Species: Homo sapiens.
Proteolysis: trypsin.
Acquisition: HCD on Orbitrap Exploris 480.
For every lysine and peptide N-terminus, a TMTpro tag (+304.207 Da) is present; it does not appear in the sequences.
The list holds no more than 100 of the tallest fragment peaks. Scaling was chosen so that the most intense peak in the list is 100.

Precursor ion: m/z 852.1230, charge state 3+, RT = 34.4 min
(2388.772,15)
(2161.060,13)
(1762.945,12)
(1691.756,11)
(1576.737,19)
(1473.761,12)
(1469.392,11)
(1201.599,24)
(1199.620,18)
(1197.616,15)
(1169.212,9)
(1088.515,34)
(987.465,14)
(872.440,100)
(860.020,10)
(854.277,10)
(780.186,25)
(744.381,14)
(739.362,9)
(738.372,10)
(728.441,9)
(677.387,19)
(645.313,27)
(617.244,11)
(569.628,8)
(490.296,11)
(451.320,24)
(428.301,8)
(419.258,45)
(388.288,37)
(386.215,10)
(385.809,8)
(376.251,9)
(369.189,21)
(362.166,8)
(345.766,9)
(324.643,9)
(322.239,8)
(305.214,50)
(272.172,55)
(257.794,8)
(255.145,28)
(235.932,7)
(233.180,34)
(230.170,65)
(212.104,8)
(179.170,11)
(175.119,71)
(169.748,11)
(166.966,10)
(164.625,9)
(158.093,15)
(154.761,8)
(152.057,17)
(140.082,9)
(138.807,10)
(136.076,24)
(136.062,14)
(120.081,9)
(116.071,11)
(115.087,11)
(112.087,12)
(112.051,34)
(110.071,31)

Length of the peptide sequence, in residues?
17 residues long.

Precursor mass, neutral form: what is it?
2553.347 Da; that is (m/z − 1.00728) times 3.

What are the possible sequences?
NASNTEKLTDQVMQNPR, 99%

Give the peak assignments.
175.119 = y1; 272.172 = y2; 386.215 = y3; 645.313 = y5; 744.381 = y6; 872.440 = y7; 987.465 = y8; 1088.515 = y9; 1201.599 = y10; 1762.945 = y12; 419.258 = b1; 490.296 = b2; 677.387 = b7^2+; 158.093 = y1-17; 255.145 = y2-17; 369.189 = y3-17; 212.104 = int(NP); 112.087 = imm. R-17; 305.214 = whole tag